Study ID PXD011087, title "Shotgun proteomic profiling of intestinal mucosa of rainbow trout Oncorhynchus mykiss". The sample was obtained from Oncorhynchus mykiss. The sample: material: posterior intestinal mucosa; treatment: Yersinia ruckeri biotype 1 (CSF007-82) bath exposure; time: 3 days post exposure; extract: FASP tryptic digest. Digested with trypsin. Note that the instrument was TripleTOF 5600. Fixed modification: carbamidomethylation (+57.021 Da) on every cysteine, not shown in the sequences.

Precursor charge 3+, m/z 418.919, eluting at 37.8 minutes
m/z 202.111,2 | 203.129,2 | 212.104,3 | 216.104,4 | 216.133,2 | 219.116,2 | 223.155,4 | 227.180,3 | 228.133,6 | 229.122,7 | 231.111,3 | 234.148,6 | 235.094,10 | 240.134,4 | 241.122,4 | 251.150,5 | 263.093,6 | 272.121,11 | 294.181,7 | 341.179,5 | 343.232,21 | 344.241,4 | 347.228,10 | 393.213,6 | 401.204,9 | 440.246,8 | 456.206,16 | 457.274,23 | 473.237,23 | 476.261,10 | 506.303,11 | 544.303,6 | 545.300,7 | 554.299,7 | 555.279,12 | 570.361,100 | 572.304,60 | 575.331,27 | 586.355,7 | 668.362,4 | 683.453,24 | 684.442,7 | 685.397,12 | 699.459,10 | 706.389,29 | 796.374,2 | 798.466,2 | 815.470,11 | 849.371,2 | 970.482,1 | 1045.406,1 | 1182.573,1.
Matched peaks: 343.232 is y3, 457.274 is y4, 570.361 is y5, 683.453 is y6, 473.237 is b4, 572.304 is b5, 685.397 is b6, 798.466 is b7, 440.246 is y4-NH3, 240.134 is b2-H2O, 241.122 is b2-NH3, 341.179 is b3-H2O, 456.206 is b4-NH3, 554.299 is b5-H2O, 555.279 is b5-NH3, 668.362 is b6-NH3, 212.104 is internal NP, 228.133 is internal LN
Best match: KETNVLLNPVK
Certainty: 99%
PTMs: none
Formula: C56H99N15O17
Calculated mass: 1253.7343 Da
Explained intensity: 59%
Backbone bonds with an ion: 5 of 10
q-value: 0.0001